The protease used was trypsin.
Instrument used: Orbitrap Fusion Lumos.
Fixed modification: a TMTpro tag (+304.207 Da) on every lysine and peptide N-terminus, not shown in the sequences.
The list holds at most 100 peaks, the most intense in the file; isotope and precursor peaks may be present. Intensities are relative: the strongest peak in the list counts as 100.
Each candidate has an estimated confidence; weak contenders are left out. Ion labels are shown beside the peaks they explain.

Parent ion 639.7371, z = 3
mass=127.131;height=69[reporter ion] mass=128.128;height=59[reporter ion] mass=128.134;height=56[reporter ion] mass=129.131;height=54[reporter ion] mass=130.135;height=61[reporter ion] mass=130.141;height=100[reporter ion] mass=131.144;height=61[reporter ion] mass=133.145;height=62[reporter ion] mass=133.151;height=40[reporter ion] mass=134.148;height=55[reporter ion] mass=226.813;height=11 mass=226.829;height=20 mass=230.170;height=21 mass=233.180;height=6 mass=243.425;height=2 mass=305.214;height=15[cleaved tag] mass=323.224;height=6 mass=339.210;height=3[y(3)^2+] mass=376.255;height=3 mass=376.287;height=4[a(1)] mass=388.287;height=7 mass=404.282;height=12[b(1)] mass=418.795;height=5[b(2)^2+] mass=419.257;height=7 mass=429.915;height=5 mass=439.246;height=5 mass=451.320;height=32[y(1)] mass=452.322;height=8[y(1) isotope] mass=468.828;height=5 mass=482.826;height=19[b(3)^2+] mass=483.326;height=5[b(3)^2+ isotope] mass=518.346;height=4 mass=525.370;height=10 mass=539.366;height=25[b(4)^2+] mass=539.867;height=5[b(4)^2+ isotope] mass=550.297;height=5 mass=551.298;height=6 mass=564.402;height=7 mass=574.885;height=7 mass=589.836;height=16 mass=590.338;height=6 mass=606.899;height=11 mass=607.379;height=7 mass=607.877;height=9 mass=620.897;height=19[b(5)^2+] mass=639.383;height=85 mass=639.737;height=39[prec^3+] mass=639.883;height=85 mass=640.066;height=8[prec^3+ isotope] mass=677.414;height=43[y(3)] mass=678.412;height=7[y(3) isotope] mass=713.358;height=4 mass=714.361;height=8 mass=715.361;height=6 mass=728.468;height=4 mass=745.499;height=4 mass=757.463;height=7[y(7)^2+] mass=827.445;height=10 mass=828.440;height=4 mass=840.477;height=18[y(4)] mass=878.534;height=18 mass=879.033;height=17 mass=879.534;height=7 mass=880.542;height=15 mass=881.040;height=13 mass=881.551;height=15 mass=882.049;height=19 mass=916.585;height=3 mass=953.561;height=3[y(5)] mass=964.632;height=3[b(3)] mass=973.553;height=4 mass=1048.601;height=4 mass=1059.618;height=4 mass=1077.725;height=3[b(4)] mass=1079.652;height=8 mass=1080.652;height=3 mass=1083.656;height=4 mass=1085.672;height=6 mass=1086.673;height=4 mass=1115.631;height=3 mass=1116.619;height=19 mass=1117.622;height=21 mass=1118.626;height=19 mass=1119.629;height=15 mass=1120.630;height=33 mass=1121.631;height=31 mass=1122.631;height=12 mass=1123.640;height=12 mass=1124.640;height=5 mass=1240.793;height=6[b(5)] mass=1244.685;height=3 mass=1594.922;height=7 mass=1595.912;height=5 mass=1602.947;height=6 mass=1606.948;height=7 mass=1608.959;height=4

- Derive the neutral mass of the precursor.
  1916.189 Da, obtained as 3 × (m/z − 1.00728).

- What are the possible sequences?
  VKQLYPEK
Probability correct: 99%
Not ruled out: nothing close

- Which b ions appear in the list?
  b1, b2, b3, b4 and b5.

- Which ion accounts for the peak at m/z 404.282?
  m/z 404.282 is due to b(1), that is, the first residue (V), charge 1+.

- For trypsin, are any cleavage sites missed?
  The enzyme failed to cut after K2, giving a count of 1.